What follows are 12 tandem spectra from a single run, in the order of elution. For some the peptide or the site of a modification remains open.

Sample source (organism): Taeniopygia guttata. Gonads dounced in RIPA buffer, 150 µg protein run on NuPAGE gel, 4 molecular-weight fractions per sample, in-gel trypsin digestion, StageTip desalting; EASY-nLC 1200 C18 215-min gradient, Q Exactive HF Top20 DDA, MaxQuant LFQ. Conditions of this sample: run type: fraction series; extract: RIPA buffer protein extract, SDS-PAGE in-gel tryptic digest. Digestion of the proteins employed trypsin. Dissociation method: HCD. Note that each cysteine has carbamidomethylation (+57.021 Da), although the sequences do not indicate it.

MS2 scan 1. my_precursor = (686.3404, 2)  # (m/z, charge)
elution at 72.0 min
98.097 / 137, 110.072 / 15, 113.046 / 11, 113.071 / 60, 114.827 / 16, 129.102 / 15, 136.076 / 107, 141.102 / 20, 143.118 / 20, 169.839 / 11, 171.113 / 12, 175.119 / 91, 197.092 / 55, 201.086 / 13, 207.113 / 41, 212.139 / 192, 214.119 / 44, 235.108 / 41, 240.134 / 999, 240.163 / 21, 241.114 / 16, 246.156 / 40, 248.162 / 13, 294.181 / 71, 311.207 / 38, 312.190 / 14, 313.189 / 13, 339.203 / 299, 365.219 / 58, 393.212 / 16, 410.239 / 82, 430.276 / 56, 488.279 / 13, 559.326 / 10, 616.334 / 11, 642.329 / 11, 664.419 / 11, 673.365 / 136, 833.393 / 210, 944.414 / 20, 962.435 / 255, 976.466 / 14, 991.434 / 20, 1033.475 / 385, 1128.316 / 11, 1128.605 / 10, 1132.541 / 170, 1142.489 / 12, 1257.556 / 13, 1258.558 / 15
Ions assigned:
- 240.134: b(2)
- 1033.475: y(10)
- 339.203: b(3)
- 962.435: y(9)
- 833.393: y(8)
- 212.139: a(2)
- 1132.541: y(11)
- 98.097: a(1)
- 673.365: y(7)
- 175.119: y(1)
- 410.239: b(4)
- 430.276: y(4)
- 214.119: internal-NV
- 246.156: y(2)
- 311.207: a(3)
- 143.118: internal-VA-CO
- 393.212: b(4)-NH3
- 201.086: internal-AE
- 171.113: internal-VA
Candidate: [Delta:H(2)C(2)]-VNVAECGGEALAR, 85%
Calculated monoisotopic mass: 1370.6612 Da

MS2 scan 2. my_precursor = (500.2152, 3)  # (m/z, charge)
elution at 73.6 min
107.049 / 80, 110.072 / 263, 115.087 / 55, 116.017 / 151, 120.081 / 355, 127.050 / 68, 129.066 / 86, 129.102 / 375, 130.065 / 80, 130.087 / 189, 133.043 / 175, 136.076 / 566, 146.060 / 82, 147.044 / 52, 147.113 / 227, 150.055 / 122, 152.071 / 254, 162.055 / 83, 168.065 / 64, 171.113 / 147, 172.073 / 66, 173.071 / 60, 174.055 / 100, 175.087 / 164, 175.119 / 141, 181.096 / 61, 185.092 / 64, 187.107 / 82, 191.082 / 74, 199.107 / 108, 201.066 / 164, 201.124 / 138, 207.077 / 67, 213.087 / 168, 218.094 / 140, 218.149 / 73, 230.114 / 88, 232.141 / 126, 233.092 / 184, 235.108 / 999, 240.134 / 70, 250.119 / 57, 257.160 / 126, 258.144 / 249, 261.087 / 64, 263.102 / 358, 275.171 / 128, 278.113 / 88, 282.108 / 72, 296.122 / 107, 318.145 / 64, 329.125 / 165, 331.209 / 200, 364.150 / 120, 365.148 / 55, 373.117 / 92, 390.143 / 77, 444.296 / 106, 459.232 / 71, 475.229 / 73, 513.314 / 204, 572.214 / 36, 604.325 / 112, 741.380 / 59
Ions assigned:
- 235.108: a(2)
- 129.102: y(1)-H2O
- 263.102: b(2)
- 120.081: imm. F
- 258.144: y(2)-NH3
- 147.113: y(1)
- 130.087: y(1)-NH3
- 133.043: imm. C(cam)
- 275.171: y(2)
- 257.160: y(2)-H2O
- 364.150: b(3)
- 373.117: internal-PDC
- 475.229: y(3)-H2O
- 572.214: internal-PDCQA
Candidate: DFTPDCQAAW[Dioxidation]QK, 40%

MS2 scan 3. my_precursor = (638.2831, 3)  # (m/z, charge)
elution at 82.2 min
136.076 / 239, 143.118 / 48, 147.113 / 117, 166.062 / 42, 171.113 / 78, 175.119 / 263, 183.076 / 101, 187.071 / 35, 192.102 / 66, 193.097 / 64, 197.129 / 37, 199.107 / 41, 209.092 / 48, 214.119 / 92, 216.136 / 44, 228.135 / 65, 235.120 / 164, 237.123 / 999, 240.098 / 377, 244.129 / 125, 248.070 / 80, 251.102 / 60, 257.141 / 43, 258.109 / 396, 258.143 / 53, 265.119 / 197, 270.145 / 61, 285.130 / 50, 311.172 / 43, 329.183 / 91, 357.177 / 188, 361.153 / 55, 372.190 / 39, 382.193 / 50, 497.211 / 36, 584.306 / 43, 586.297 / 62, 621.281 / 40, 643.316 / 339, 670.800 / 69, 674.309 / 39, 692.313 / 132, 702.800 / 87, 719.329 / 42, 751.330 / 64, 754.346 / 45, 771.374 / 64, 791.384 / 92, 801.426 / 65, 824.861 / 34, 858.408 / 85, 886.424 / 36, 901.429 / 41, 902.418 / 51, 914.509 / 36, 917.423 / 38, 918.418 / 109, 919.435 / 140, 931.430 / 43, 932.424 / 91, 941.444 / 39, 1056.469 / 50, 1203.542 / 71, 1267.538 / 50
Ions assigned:
- 237.123: a(2)
- 643.316: y(6)
- 175.119: y(1)
- 136.076: imm. Y
- 265.119: b(2)
- 702.800: y(12)++
- 858.408: y(8)
- 1203.542: y(11)-CH4SO
- 670.800: y(12)-CH4SO++
- 751.330: y(13)++
- 771.374: y(7)
- 586.297: y(5)
- 1056.469: y(10)-CH4SO
- 1267.538: y(11)
- 754.346: y(7)-NH3
- 719.329: y(13)-CH4SO++
- 941.444: y(9)-CH4SO
- 497.211: internal-PHFD
- 824.861: y(14)++
Candidate: TYFPHFDM[Oxidation]SQGSD[Dehydrated]QVR, 65%; else TYFPHFDM[Oxidation]SQGS[Dehydrated]DQVR, 20%
Organism: Taeniopygia guttata

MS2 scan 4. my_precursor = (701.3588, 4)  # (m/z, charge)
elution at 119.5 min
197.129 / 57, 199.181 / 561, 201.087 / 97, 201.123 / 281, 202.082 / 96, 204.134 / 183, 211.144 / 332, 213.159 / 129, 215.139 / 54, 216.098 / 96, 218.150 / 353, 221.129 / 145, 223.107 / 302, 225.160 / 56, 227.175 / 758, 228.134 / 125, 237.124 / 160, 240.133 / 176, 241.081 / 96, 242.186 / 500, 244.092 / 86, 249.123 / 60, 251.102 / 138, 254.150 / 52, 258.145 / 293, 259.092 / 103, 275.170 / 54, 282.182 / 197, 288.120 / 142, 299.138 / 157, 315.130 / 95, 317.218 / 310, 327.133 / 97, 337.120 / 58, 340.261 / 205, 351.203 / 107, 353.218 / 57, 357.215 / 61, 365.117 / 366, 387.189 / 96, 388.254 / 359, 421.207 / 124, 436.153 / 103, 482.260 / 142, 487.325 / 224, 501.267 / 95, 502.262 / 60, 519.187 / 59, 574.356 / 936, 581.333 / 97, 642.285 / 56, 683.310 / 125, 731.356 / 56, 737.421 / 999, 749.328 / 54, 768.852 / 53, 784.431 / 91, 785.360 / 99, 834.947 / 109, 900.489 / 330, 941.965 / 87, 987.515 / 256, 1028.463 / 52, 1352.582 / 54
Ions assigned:
- 737.421: y(7)
- 574.356: y(6)
- 242.186: b(2)
- 388.254: y(4)
- 218.150: y(2)
- 900.489: y(8)
- 317.218: y(3)
- 258.145: internal-SVA
- 201.123: y(2)-NH3
- 987.515: y(9)
- 487.325: y(5)
- 282.182: internal-PIA
- 240.133: internal-SVA-H2O
- 482.260: internal-PIAAE
- 421.207: internal-YSVA
- 581.333: internal-PIAAEV
- 941.965: b(18)-H2O++
- 357.215: internal-SVAV
- 353.218: b(7)-H2O++
- 225.160: b(2)-NH3
Candidate: LKPIAAEVYEHSEGSTTSYYSVAVAK selected as M+2, 90%
Calculated monoisotopic mass: 2799.3967 Da | Organism: Taeniopygia guttata

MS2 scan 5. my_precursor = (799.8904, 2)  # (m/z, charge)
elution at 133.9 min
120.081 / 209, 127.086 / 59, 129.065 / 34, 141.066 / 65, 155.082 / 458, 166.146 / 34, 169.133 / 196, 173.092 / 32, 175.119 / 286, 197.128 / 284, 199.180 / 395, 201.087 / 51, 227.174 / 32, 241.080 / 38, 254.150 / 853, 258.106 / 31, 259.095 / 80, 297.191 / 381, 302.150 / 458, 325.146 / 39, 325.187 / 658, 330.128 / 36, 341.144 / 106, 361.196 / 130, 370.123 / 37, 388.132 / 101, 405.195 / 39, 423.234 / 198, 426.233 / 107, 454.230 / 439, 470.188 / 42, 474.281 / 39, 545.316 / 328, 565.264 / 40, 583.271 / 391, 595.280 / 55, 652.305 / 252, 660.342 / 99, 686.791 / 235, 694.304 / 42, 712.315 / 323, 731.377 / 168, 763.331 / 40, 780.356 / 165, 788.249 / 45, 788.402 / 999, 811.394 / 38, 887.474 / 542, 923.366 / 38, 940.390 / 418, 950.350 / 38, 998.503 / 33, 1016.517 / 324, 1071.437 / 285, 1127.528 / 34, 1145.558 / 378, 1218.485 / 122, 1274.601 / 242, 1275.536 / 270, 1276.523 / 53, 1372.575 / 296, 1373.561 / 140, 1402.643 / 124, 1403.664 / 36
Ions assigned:
- 788.402: y(7)
- 254.150: b(3)
- 325.187: b(4)
- 887.474: y(8)
- 454.230: b(5)
- 583.271: b(6)
- 297.191: a(4)
- 1145.558: y(10)
- 545.316: y(4)
- 1016.517: y(9)
- 712.315: b(7)
- 175.119: y(1)
- 197.128: b(2)
- 1274.601: y(11)
- 169.133: a(2)
- 731.377: y(6)
- 361.196: y(2)
- 1402.643: y(13)
- 426.233: a(5)
- 388.132: internal-EEE
- 660.342: y(5)
- 201.087: internal-AE
- 694.304: b(7)-H2O
- 565.264: b(6)-H2O
- 474.281: y(3)
- 811.394: b(8)
- 370.123: internal-EEE-H2O
- 330.128: internal-AEE
- 129.065: internal-GA
- 998.503: y(9)-H2O
- 173.092: internal-AE-CO
- 258.106: internal-GAE
Candidate: [Delta:H(2)C(2)]-LGGAEEEVGADALWR, 90%
Calculated monoisotopic mass: 1597.7736 Da | Organism: Taeniopygia guttata

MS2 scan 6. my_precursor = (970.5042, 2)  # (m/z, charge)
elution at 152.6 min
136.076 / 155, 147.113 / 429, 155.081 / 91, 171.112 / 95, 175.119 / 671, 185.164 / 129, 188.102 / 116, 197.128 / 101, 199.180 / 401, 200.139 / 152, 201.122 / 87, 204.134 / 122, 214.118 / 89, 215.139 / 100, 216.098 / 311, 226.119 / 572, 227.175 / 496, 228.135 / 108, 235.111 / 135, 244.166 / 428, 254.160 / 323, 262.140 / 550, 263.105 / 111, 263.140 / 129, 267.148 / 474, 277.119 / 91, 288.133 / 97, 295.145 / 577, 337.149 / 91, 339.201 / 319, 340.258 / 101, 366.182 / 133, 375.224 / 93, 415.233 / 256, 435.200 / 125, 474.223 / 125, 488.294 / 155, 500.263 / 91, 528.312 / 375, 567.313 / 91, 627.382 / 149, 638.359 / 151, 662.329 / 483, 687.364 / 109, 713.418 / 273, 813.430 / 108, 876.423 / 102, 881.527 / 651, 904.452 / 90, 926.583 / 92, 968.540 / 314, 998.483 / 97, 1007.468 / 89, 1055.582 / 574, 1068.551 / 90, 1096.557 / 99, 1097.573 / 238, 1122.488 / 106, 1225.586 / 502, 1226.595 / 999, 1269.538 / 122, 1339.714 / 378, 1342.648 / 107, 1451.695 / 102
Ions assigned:
- 1226.595: b(9) 13C
- 262.140: y(2)
- 1225.586: b(9)
- 147.113: y(1)
- 254.160: b(2)
- 713.418: y(6)
- 1096.557: b(8)
- 375.224: y(3)
- 1068.551: a(8)
Candidate: RPHSWWFVEPQLIDK selected as M+2, 50%

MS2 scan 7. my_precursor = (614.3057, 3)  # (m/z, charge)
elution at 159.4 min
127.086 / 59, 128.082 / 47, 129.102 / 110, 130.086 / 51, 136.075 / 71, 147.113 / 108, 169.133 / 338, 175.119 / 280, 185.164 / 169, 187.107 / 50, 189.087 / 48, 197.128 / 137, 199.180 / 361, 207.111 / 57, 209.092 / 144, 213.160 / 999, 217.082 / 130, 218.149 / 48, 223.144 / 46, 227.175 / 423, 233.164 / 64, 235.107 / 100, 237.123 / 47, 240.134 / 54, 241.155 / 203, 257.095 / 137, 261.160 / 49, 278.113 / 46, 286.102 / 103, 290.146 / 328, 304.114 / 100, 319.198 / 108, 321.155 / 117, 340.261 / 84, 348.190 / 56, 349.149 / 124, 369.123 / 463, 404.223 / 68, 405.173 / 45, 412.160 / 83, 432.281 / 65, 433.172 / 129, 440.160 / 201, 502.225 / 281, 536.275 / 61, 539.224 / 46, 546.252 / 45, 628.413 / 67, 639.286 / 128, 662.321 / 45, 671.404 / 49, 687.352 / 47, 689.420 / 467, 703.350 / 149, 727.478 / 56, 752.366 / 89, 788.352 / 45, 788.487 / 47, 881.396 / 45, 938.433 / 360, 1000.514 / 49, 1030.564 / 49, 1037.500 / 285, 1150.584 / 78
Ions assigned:
- 213.160: a(2)
- 938.433: y(8)
- 290.146: y(2)
- 1037.500: y(9)
- 502.225: y(4)
- 175.119: y(1)
- 241.155: b(2)
- 639.286: y(5)
- 286.102: internal-SES-H2O
- 304.114: internal-SES
- 752.366: y(6)
- 1150.584: y(10)
- 348.190: internal-SFI
- 223.144: b(2)-H2O
- 405.173: y(3)
Candidate: [Delta:H(2)C(2)]-TLSESFIVGELHPDDR, 85%
Calculated monoisotopic mass: 1839.9003 Da | Organism: Taeniopygia guttata

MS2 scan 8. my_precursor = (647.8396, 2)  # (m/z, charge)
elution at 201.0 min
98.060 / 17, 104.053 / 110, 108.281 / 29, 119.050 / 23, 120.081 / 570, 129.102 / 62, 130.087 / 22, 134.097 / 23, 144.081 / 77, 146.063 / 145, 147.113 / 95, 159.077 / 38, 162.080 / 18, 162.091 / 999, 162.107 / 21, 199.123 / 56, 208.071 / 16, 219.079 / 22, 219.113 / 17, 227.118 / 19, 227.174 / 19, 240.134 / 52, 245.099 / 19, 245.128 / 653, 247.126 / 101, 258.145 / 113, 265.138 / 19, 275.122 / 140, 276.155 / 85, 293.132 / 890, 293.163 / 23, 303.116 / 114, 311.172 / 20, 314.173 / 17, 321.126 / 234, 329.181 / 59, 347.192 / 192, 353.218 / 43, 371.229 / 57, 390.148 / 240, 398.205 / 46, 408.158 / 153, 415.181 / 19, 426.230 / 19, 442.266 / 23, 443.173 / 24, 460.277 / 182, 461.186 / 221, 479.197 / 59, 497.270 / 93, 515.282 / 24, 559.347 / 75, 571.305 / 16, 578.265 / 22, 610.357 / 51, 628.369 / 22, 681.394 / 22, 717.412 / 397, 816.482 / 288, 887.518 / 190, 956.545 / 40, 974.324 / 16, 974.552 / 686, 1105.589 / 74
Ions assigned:
- 162.091: a(1)
- 293.132: a(2)
- 974.552: y(10)
- 120.081: imm. F
- 717.412: y(7)
- 816.482: y(8)
- 390.148: b(3)-H2O
- 321.126: b(2)
- 461.186: b(4)-H2O
- 347.192: y(3)
- 887.518: y(9)
- 460.277: y(4)
- 408.158: b(3)
- 303.116: b(2)-H2O
- 258.145: y(2)-H2O
- 104.053: imm. M
- 147.113: y(1)
- 276.155: y(2)
- 559.347: y(5)
- 1105.589: y(11)
- 129.102: y(1)-H2O
- 329.181: y(3)-H2O
- 479.197: b(4)
- 371.229: internal-ASVL
- 956.545: y(10)-H2O
- 159.077: internal-SA
- 442.266: y(4)-H2O
- 628.369: y(6)-H2O
- 219.079: internal-MS
- 130.087: y(1)-NH3
- 578.265: b(5)
- 314.173: internal-LAE
Candidate: [Acetyl]-FMSAVASVLAEK, 85%
Calculated monoisotopic mass: 1293.6639 Da | Organism: Taeniopygia guttata

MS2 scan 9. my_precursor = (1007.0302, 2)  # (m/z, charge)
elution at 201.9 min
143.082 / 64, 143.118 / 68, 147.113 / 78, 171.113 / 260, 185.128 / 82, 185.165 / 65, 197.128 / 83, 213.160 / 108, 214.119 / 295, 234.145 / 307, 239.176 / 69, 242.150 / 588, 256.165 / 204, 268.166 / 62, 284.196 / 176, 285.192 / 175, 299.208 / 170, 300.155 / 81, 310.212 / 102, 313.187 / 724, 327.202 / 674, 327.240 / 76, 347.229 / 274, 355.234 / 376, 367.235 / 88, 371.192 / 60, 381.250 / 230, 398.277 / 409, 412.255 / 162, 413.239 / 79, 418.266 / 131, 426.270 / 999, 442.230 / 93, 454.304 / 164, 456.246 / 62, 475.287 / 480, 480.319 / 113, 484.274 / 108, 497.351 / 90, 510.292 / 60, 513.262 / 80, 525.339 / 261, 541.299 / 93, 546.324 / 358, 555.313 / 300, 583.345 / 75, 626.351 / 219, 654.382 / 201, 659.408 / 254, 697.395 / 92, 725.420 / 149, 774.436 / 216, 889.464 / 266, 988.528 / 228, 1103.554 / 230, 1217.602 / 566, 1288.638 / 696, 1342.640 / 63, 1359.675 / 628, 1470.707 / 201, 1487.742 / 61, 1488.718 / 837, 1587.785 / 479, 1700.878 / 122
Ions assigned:
- 426.270: b(5)
- 1488.718: y(15)
- 313.187: b(4)
- 1288.638: y(13)
- 327.202: internal-AAAL
- 1359.675: y(14)
- 242.150: b(3)
- 1217.602: y(12)
- 475.287: y(5)
- 1587.785: y(16)
- 398.277: a(5)
- 355.234: internal-AALV
- 546.324: y(6)
- 234.145: y(2)
- 214.119: internal-AAA
- 347.229: y(3)
- 889.464: y(9)
- 525.339: b(6)
- 171.113: b(2)
- 659.408: y(7)
- 1103.554: y(11)
- 988.528: y(10)
- 774.436: y(8)
- 256.165: internal-AAL
- 654.382: b(7)
- 1470.707: y(15)-H2O
- 284.196: internal-ALV
- 285.192: a(4)
- 725.420: b(8)
- 418.266: y(4)
- 1700.878: y(17)
- 213.160: internal-LV
- 185.128: internal-AL
- 300.155: internal-VEA
- 413.239: internal-ALVE
- 147.113: y(1)
- 143.118: a(2)
- 185.165: internal-LV-CO
- 143.082: internal-AA
- 1342.640: y(14)-NH3
- 371.192: internal-VEAA
Candidate: VAAALVEAANN[Deamidated]VDDLAGALSK, 95%
Calculated monoisotopic mass: 2012.0426 Da

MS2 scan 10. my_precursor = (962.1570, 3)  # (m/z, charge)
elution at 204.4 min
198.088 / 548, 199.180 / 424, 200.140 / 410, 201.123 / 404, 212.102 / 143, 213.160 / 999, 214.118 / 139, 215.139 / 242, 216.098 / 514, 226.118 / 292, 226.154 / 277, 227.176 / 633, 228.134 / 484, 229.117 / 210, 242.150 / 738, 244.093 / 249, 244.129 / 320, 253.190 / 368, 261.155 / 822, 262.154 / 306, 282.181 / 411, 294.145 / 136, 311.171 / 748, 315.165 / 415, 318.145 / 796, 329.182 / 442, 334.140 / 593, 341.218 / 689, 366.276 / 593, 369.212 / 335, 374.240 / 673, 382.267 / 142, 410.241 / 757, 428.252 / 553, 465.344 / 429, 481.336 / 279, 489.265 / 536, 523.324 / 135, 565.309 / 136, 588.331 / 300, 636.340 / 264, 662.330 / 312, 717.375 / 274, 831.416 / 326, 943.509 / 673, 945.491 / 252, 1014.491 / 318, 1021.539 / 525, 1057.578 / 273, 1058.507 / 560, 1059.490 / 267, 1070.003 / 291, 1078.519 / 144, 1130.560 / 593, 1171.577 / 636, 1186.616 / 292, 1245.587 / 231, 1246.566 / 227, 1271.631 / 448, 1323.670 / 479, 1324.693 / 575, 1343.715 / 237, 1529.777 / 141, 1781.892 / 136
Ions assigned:
- 213.160: b(2)
- 261.155: y(2)
- 410.241: b(4)-H2O
- 311.171: internal-LQS-H2O
- 341.218: b(3)
- 374.240: y(3)
- 1171.577: y(20)++
- 428.252: b(4)
- 489.265: y(4)
- 1323.670: y(11)
- 1271.631: y(22)++
- 329.182: internal-LQS
- 315.165: internal-SVQ
- 831.416: y(7)
- 244.129: y(2)-NH3
- 1014.491: y(17)++
- 588.331: y(5)
- 1186.616: y(10)
- 1070.003: y(18)-NH3++
- 717.375: y(6)
- 1057.578: y(9)
- 1078.519: y(18)++
- 1781.892: y(15)
- 523.324: b(5)-H2O
Candidate: VLQSISVQMDEN[Deamidated]TLHEILNEVDLNK selected as M+2, 85%
Calculated monoisotopic mass: 2881.4379 Da | Organism: Taeniopygia guttata

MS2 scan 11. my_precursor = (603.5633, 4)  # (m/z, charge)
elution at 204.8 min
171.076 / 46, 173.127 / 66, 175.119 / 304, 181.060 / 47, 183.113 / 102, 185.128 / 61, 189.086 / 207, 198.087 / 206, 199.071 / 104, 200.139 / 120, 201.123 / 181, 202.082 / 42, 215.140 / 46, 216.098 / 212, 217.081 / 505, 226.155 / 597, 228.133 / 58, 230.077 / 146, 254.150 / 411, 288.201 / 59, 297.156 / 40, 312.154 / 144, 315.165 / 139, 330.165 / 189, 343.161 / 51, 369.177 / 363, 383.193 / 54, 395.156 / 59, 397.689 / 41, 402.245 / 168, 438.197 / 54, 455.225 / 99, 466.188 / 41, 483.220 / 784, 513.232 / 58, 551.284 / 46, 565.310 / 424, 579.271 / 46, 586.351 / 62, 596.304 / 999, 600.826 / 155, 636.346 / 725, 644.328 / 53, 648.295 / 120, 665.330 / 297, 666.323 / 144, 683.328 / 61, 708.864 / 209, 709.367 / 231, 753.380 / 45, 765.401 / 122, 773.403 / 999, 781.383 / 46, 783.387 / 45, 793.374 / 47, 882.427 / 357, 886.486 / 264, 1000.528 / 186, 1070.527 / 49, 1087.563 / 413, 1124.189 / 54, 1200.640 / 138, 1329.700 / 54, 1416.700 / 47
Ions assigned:
- 596.304: b(5)
- 773.403: y(6)
- 483.220: b(4)
- 636.346: y(5)
- 226.155: a(2)
- 217.081: internal-SE
- 565.310: y(4)
- 1087.563: y(9)
- 254.150: b(2)
- 369.177: b(3)
- 882.427: b(8)
- 175.119: y(1)
- 665.330: b(6)-H2O
- 886.486: y(7)
- 709.367: y(12)++ 13C
- 216.098: internal-SQ
- 708.864: y(12)++
- 189.086: internal-SE-CO
- 198.087: internal-SQ-H2O
- 330.165: internal-LSE
- 1000.528: y(8)
- 201.123: internal-LS
- 402.245: y(3)
- 600.826: y(10)++
- 230.077: internal-DN
- 312.154: internal-LSE-H2O
- 315.165: internal-NLS
- 1200.640: y(10)
- 765.401: y(13)++
- 200.139: internal-NL-CO
- 199.071: internal-SE-H2O
- 183.113: internal-LS-H2O
- 455.225: a(4)
- 173.127: internal-LS-CO
- 683.328: b(6)
- 185.128: internal-AL
- 288.201: y(2)
- 228.133: internal-NL
- 1329.700: y(11)
- 343.161: internal-LDN
- 1070.527: y(9)-NH3
- 793.374: b(7)-H2O
- 1416.700: y(12)
- 579.271: b(5)-NH3
- 202.082: internal-SN
- 466.188: b(4)-NH3
- 297.156: internal-NLS-H2O
Candidate: [Delta:H(2)C(2)]-NLDNLSQALSELSNLHAYNLR, 85%
Calculated monoisotopic mass: 2410.2241 Da | Organism: Taeniopygia guttata

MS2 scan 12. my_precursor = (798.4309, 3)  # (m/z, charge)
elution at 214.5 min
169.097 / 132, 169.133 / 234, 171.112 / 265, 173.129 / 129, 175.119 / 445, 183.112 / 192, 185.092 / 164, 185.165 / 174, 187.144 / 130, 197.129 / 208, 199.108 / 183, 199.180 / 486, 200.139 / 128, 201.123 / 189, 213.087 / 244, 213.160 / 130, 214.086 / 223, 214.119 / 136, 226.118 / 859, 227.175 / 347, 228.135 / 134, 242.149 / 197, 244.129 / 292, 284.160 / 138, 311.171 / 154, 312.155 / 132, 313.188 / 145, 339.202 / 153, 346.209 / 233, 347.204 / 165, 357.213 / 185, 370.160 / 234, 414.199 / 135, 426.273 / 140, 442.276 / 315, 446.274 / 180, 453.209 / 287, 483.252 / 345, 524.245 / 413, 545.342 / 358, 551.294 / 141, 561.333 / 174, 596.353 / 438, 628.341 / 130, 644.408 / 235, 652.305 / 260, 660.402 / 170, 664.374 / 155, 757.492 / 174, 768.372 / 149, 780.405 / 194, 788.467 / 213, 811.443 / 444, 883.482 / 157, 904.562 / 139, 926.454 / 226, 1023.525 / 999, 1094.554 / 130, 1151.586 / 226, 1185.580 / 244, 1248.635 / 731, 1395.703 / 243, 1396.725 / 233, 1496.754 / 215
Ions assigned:
- 1023.525: y(8)
- 226.118: b(3)-H2O
- 1248.635: y(11)
- 175.119: y(1)
- 811.443: y(6)
- 244.129: b(3)
- 1395.703: y(12)
- 1151.586: y(10)
- 357.213: b(4)
- 883.482: b(9)
- 664.374: y(5)
- 339.202: b(4)-H2O
- 551.294: y(4)
- 414.199: internal-LADN
- 1094.554: y(9)
Candidate: GSVLLADNIIFPGAPDFLNYVR selected as M+2, 99%
Calculated monoisotopic mass: 2390.2634 Da | Organism: Taeniopygia guttata